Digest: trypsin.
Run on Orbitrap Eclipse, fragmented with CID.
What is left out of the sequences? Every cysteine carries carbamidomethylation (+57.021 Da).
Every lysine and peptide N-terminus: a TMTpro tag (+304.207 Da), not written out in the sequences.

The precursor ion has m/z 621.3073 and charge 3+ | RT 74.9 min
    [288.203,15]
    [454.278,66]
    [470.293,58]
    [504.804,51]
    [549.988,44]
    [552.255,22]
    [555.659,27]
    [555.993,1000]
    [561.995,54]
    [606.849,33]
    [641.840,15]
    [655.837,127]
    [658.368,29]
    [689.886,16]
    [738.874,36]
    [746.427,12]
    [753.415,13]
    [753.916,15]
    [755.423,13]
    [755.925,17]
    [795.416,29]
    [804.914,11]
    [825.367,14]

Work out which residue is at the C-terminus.
R, that is, arginine.

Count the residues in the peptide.
Residue count: 10.

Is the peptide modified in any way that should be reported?
Yes, specifically phosphorylation on S4 and phosphorylation on S8.

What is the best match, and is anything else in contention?
SKDS[Phospho]GFPS[Phospho]IR
How sure: secure, 98%

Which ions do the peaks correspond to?
655.837 -> b6++, 454.278 -> y4-H3PO4, 470.293 -> b3++, 504.804 -> b4-H3PO4++, 738.874 -> b8-H3PO4++, 606.849 -> b6-H3PO4++, 795.416 -> b9-H3PO4++, 658.368 -> y6-H3PO4, 552.255 -> y4, 288.203 -> y2, 825.367 -> y7-H3PO4